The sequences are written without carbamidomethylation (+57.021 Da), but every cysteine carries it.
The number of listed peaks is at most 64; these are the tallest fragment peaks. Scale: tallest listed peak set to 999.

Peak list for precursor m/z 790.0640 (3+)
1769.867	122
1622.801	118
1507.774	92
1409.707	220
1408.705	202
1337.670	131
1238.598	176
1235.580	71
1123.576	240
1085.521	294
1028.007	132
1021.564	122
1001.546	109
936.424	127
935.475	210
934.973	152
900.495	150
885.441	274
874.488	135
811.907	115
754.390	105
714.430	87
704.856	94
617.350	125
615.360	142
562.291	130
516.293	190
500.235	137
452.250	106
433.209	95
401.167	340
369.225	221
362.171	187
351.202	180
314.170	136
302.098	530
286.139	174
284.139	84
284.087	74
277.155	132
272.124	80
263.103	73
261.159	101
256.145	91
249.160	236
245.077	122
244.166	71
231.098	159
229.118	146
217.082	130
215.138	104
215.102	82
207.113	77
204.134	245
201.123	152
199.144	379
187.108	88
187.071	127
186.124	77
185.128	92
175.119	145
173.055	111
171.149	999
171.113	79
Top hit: VVN[+0.9840]GEVFDVAVDLREGSETFGK - almost certain
Theoretical neutral mass: 2367.1594 Da | Mass error: +4.5 ppm | Share of listed intensity explained: 74% | Bond coverage: 13 of 21 | From protein: dTDP-4-dehydrorhamnose 3,5-epimerase (rfbC, C7G9J8) | Protein positions: 79-100 | Stretches of unproven order: G4-E5, L13-E18, G21-K22
What each peak is:
171.113 → VA internal
171.149 → a2
173.055 → N[+0.9840]G internal
186.124 → y2-H2O
187.071 → GE internal
187.108 → y2-NH3
199.144 → b2
201.123 → EV-CO internal
204.134 → y2
215.102 → VN[+0.9840] internal
217.082 → SE internal
229.118 → EV internal
231.098 → ET internal
263.103 → FD internal
272.124 → VN[+0.9840]G internal
284.087 → N[+0.9840]GE-H2O internal
286.139 → GEV internal
302.098 → N[+0.9840]GE internal
314.170 → b3
351.202 → y3
362.171 → VFD internal
401.167 → VN[+0.9840]GE internal
433.209 → GEVF internal
452.250 → y4
500.235 → b5
562.291 → y10 2+
704.856 → y13 2+
754.390 → y14 2+
811.907 → y15 2+
885.441 → y16 2+
934.973 → y17 2+
935.475 → y17 2+ iso1
1028.007 → y19 2+
1085.521 → y20 2+
1123.576 → y10
1238.598 → y11
1337.670 → y12
1408.705 → y13
1409.707 → y13 iso1
1507.774 → y14
1622.801 → y15
1769.867 → y16

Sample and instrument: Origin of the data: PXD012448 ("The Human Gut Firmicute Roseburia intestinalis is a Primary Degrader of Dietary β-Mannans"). Species of origin: Roseburia intestinalis L1-82. Sample details: strain: L1-82; genome: PRJNA30005; medium: YCFA with 0.5% acetylated galactoglucomannan; time: mid-exponential phase. The proteins had been digested by trypsin. Measured on Q Exactive (HCD).